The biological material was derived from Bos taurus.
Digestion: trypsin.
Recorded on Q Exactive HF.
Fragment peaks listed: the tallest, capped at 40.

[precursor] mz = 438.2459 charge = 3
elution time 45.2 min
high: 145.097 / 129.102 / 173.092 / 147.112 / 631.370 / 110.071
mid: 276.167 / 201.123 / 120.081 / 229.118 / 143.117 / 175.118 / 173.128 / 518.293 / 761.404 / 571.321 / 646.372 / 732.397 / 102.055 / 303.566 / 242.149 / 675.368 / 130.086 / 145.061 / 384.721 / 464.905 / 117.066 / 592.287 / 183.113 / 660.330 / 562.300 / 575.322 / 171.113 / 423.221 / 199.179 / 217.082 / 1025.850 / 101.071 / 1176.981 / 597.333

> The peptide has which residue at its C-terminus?
Arginine, R.

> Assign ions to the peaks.
175.118 = y1 +R; 276.167 = y2 +T; 518.293 = y4 +IE; 631.370 = y5 +I; 384.721 = y6++ +H; 173.092 = b2 +TA; 562.300 = y10-NH3++; 597.333 = y11-H2O++; 145.097 = a2; 102.055 = immonium E; 110.071 = immonium H

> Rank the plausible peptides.
TATGLTHIIETR, 99%